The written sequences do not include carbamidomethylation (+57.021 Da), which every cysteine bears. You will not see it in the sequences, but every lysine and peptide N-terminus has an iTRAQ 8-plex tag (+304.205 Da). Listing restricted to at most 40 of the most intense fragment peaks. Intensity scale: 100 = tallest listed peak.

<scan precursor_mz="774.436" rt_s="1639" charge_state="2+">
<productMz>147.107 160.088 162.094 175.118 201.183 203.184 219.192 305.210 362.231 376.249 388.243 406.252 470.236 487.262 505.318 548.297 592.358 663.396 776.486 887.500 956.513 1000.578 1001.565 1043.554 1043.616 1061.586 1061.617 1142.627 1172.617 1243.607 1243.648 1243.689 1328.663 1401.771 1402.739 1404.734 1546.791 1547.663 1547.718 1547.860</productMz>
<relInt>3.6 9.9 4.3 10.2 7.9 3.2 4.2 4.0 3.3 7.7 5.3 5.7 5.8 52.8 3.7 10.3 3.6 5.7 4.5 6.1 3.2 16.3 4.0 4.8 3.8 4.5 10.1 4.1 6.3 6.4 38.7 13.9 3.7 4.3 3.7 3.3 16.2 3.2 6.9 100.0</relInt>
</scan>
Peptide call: TVSALGLDPSGAR (firm, 99%)
PTMs: only the fixed ones
Bonds covered: 7 of 12
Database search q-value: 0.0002
Species: Mus musculus
Precursor neutral mass: 1546.857 Da
Stretches of unproven order: G6-D8, P9-A12
Marked peaks: 175.118 y1+; 305.210 whole tag; 470.236 y5-NH3+; 487.262 y5+; 592.358 b3+; 663.396 b4+; 776.486 b5+; 956.513 y10+; 1043.554 y11+; 1043.616 b8-H2O+; 1061.617 b8+; 1142.627 y12+; 1547.860 p+

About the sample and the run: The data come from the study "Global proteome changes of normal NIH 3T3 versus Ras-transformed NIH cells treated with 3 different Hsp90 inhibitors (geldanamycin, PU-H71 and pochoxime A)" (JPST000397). The sample was sourced from Mus musculus. The sample: material: cultured fibroblast cells; time: 24 h treatment; medium: DMEM with 10% fetal bovine serum; mixed in run: normal NIH-3T3 and Ras-transformed NIH-3T3 cells treated with vehicle (DMSO), geldanamycin, PU-H71 or pochoxime A. Proteins were subjected to digestion with trypsin. Analysis was carried out on TripleTOF 5600.